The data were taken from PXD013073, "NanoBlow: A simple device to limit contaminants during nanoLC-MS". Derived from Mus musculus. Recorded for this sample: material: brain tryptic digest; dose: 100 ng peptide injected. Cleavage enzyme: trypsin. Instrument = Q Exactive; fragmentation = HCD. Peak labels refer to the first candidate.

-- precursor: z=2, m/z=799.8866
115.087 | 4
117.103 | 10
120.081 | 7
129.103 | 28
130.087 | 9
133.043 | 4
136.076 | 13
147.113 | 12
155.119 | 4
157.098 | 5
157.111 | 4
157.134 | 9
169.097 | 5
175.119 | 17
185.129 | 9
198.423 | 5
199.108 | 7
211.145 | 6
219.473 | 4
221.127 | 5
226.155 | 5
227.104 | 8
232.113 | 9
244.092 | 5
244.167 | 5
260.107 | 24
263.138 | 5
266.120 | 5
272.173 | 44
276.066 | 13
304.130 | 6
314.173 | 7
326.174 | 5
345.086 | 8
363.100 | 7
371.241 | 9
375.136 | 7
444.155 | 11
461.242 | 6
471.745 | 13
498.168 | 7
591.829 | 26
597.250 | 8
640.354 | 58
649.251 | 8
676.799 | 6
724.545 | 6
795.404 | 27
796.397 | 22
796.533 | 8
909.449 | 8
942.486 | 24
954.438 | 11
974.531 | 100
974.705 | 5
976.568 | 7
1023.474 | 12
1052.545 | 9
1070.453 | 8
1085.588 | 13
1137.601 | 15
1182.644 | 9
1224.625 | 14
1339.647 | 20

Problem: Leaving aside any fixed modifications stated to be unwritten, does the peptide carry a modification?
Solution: Yes, carbamidomethylation on C2.

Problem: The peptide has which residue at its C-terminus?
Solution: R = arginine.

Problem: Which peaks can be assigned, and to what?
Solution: 175.119 y1+; 272.173 y2+; 371.241 y3+; 974.531 y8+; 1137.601 y9+; 1224.625 y10+; 1339.647 y11+; 260.107 b2+; 375.136 b3+; 157.111 y1-H2O+; 444.155 b4-H2O+; 232.113 a2+; 345.086 int. C(+57.02)DS-H2O; 363.100 int. C(+57.02)DS; 133.043 immonium C(cam); 136.076 immonium Y

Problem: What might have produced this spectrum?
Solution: VC(+57.02)DSYPTELYVPR
Probability correct: 99%

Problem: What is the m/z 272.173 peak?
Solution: The peak at m/z 272.173 comes from y2+, that is, the last 2 residues (PR), charge 1+.

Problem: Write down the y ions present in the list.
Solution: y1, y2, y3, y8, y9, y10 and y11.

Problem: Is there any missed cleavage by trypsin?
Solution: No missed sites.